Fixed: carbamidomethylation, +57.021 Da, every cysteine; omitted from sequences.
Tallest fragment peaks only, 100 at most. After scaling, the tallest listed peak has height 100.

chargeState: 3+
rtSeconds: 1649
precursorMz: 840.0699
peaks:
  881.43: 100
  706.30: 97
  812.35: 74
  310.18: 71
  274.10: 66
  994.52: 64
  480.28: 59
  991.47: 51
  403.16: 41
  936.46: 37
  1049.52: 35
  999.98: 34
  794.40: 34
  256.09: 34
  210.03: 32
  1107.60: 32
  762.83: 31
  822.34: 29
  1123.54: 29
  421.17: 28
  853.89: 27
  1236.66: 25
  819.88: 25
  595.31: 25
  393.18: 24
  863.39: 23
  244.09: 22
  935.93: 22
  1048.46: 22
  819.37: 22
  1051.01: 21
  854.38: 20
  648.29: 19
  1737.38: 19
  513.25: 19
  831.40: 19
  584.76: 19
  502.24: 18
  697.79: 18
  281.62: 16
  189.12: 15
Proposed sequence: N(deam)GTFVQSHGTHDELLSAQDGIYK [fairly high, 95%]
Chemical formula: C109H164N30O39
Calculated monoisotopic mass: 2517.1772 Da
Precursor error: +4.2 ppm
Share of listed intensity explained: 70%
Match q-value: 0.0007
Precursor neutral mass: 2517.188 Da
Residues whose order the peaks leave open: N1-T3, S7-D12, A17-Q18, Y22-K23
Identified fragments: internal QD = 244.09; b_3-H2O = 256.09; b_3 = 274.10; y_2 = 310.18; b_4-H2O = 403.16; b_4 = 421.17; y_4 = 480.28; b_5-H2O = 502.24; y_5 = 595.31; b_6 = 648.29; b_13-NH3++ = 697.79; b_13++ = 706.30; b_14++ = 762.83; y_7 = 794.40; b_15++ = 819.37; b_16-H2O++ = 853.89; b_8-H2O = 854.38; y_8 = 881.43; y_18-NH3++ = 991.47; y_9 = 994.52; y_18++ = 999.98; b_20++ = 1048.46; y_19++ = 1049.52; y_10 = 1107.60; y_11 = 1236.66

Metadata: Enzyme: trypsin. The peptide ions were fragmented by HCD.